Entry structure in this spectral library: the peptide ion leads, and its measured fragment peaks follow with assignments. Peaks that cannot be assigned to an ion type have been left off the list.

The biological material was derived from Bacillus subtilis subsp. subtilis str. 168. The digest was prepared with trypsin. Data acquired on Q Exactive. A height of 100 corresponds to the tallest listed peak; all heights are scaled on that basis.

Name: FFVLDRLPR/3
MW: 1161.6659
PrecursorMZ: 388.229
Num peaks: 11
120.0810 100 immonium F
175.1191 4 y(1)
219.1487 6 FV-CO internal
247.1442 1 FV internal
267.1492 9 a(2)
272.1729 3 y(2)
541.3545 3 y(4)
639.3535 5 y(5)-NH3
752.4373 3 y(6)-NH3
868.5363 8 y(7)
1015.5970 6 y(8)
Reliability: 0.99

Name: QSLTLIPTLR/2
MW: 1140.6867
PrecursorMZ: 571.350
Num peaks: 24
101.0711 16 a(1)
173.1289 16 SL-CO internal
175.1194 23 y(1)
187.1437 11 LT-CO internal
188.1030 9 a(2)
197.1287 7 LT-H2O internal
198.0876 36 b(2)-H2O
199.0715 8 b(2)-NH3
201.1237 6 SL internal
215.1383 13 LT internal
216.0980 17 b(2)
311.1712 14 b(3)-H2O
312.1535 4 b(3)-NH3
312.1938 3 IPT internal
329.1805 8 b(3)
412.2155 6 b(4)-H2O
413.2023 22 b(4)-NH3
469.2798 13 y(4)-NH3
486.3049 100 y(4)
599.3889 44 y(5)
712.4738 34 y(6)
813.5184 55 y(7)
926.6025 34 y(8)
1013.6246 12 y(9)
Reliability: 0.99

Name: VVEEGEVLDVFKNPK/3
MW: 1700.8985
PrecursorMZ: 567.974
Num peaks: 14
102.0558 12 immonium E
129.1029 34 y(1)-H2O
130.0874 12 y(1)-NH3
147.1138 30 y(1)
171.1502 100 a(2)
199.1454 32 b(2)
244.1658 20 y(2)
358.2107 8 y(3)
480.7794 8 y(8)++
530.3188 11 y(9)++
633.3669 22 y(5)
743.3976 9 y(13)-H2O++
847.4752 14 y(7)
960.5556 8 y(8)
Reliability: 0.99